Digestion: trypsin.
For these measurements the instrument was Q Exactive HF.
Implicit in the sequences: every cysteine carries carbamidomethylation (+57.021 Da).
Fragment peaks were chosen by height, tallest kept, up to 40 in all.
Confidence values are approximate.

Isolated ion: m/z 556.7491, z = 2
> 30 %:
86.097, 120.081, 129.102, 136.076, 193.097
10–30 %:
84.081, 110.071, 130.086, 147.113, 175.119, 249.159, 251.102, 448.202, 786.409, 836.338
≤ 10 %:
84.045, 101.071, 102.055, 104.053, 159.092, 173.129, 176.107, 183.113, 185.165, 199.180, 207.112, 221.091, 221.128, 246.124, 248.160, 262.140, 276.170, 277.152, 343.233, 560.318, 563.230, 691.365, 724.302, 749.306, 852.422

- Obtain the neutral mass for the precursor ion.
  Multiplying (m/z − 1.00728) by 2 gives a neutral mass of 1111.484 Da.

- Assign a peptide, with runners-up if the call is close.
  LYSWN[+0.9840]GEDK (confident)

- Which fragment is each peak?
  {"136.076": "immonium Y", "86.097": "immonium L/I", "129.102": "y1-H2O+", "249.159": "a2+", "84.081": "immonium K-NH3", "147.113": "y1+", "251.102": "YS internal", "130.086": "y1-NH3+", "836.338": "y7+", "448.202": "y4+", "262.140": "y2+", "563.230": "y5+", "84.045": "immonium E-H2O", "102.055": "immonium E", "159.092": "immonium W", "749.306": "y6+", "277.152": "b2+"}

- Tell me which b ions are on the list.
  b2.

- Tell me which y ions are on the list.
  y1, y2, y4, y5, y6 and y7.

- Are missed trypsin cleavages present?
  Count: 0.